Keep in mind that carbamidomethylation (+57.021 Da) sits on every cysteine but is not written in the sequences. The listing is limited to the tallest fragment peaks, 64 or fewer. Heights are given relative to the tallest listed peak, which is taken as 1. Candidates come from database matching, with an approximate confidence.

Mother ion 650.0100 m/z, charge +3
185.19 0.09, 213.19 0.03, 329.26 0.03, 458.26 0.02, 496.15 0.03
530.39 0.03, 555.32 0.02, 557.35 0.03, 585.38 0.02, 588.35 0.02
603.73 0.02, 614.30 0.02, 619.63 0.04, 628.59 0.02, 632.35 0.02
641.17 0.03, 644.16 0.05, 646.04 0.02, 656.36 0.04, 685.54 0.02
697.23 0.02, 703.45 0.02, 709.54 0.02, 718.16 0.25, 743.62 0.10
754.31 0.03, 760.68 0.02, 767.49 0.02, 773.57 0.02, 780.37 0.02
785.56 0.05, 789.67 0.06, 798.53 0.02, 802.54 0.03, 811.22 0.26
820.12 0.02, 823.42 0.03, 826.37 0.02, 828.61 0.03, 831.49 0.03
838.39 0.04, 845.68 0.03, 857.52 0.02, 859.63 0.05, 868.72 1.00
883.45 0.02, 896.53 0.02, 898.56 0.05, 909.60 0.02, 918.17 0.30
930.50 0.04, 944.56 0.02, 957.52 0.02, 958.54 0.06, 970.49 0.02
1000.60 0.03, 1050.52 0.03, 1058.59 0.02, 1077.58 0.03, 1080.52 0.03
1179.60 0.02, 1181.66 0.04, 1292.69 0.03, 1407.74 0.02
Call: IVDGEPRPADIEVVEGPR
Certainty: 99%
Mods: none | Monoisotopic mass: 1947.0062 Da | Backbone bonds with an ion: 11 of 17 | Residues the ladder does not order: G4-E5, P6-R7, P8-D10, G16-R18
Peak labels:
ion	m/z
y16++	868.72
y17++	918.17
y15++	811.22
y13++	718.16
a2	185.19
y8	898.56
y7	785.56
y6	656.36
y11	1181.66
b2	213.19
y5	557.35
b12	1292.69
b10	1050.52
y3	329.26
y4	458.26

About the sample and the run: Sample conditions: run type: fraction series; organism: Candidatus Nanohaloarchaeum antarcticus with Halorubrum lacusprofundi (enrichment co-culture); material: cells (whole cell protein extract); extract: SDS-PAGE gel slice, in-gel trypsin digest; fraction: gel slice below 52 kDa. The digestion used trypsin. Instrument for these spectra: Orbitrap Fusion Lumos. Low-resolution MS/MS; allow 0.5 m/z on fragment masses.